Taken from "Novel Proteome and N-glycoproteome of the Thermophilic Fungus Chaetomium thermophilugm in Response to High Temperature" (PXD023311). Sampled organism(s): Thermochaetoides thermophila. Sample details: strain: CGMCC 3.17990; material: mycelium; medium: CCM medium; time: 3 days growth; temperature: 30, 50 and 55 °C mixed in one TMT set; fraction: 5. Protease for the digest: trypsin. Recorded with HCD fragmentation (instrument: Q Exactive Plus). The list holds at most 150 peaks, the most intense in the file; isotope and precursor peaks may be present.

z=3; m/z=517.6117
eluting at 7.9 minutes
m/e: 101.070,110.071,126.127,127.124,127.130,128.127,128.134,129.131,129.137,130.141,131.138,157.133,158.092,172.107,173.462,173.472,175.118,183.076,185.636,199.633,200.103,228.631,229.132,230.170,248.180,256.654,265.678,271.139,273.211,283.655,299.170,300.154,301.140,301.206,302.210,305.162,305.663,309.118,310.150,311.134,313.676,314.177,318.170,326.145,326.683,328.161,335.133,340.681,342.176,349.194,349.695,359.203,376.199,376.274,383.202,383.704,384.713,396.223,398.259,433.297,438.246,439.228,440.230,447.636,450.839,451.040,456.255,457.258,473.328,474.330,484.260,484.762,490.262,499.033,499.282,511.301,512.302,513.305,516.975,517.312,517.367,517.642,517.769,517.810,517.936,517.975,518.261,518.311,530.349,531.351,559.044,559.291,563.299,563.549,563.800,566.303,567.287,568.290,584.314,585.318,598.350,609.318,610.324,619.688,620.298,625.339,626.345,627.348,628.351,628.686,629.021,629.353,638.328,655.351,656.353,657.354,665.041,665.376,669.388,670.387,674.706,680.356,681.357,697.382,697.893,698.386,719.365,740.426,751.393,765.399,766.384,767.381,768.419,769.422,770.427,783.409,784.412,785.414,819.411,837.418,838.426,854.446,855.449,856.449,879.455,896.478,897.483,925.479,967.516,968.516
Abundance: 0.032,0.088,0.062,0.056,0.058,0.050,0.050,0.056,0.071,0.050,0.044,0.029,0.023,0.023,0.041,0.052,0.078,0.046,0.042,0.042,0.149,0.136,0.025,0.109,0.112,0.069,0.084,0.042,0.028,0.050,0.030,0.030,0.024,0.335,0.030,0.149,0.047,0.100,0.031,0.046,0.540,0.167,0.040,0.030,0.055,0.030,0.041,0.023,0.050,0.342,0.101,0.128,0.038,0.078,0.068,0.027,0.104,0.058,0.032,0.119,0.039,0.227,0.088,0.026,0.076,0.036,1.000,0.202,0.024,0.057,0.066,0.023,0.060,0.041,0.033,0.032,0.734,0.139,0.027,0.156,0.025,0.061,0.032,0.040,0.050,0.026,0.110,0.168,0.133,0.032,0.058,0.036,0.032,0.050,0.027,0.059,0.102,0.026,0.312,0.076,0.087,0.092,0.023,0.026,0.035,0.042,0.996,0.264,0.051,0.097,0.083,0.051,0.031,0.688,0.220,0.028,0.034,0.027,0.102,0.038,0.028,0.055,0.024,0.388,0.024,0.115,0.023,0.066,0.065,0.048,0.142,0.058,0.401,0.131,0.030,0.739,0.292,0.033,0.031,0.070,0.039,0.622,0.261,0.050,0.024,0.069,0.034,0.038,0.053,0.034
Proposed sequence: (tmt)-APNNAAQAQPPSR
Match probability: 99%
Competing matches: n/a
Precursor mass error: -2.0 ppm | Cleavages seen: 11 of 12 | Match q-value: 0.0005 | Protein match: non-specific serine/threonine protein kinase (CTHT_0023350, G0S4S4) | Observed mass: 1549.813 Da | Residues the ladder does not order: P11-S12
Marked peaks: 456.255 -> y4 | 626.345 -> b4 | 783.409 -> y7 | 512.302 -> b3 | 655.351 -> y6 | 854.446 -> y8 | 768.419 -> b6 | 697.382 -> b5 | 301.206 -> b1 | 584.314 -> y5 | 784.412 -> y7 iso1 | 627.348 -> b4 iso1 | 855.449 -> y8 iso1 | 439.228 -> y4-17 | 656.353 -> y6 iso1 | 457.258 -> y4 iso1 | 200.103 -> internal-AQ | 766.384 -> y7-17 | 513.305 -> b3 iso1 | 228.631 -> y4^2 | 769.422 -> b6 iso1 | 359.203 -> y3 | 698.386 -> b5 iso1 | 230.170 -> whole tag | 567.287 -> y5-17 | 669.388 -> a5 | 609.318 -> b4-17 | 440.230 -> y4-17 iso1 | 598.350 -> a4 | 175.118 -> y1 | 585.318 -> y5 iso1 | 129.137 -> tag reporter | 837.418 -> y8-17 | 896.478 -> b7 | 383.202 -> y7-18^2 | 740.426 -> a6 | 751.393 -> b6-17 | 126.127 -> tag reporter | 566.303 -> y5-18 | 127.130 -> tag reporter | 767.381 -> y7-17 iso1 | 129.131 -> tag reporter | 127.124 -> tag reporter | 680.356 -> b5-17 | 967.516 -> b8 | 628.351 -> b4 iso2 | 128.127 -> tag reporter | 283.655 -> y5-18^2 | 128.134 -> tag reporter | 130.141 -> tag reporter | 342.176 -> y3-17 | 856.449 -> y8 iso2 | 765.399 -> y7-18 | 131.138 -> tag reporter | 271.139 -> internal-AAQ | 438.246 -> y4-18 | 838.426 -> y8-17 iso1 | 670.387 -> a5 iso1 | 925.479 -> y9 | 968.516 -> b8 iso1 | 897.483 -> b7 iso1 | 785.414 -> y7 iso2 | 101.070 -> imm(Q) | 398.259 -> b2 | 638.328 -> y6-17 | 326.145 -> internal-PNN | 770.427 -> b6 iso2 | 302.210 -> b1 iso1 | 328.161 -> internal-QAQ | 273.211 -> a1 | 657.354 -> y6 iso2 | 383.704 -> y7-18^2 iso1 | 568.290 -> y5-17 iso1 | 229.132 -> y4^2 iso1 | 681.357 -> b5-17 iso1 | 879.455 -> b7-17 | 610.324 -> b4-17 iso1 | 172.107 -> internal-AQ-28 | 158.092 -> y1-17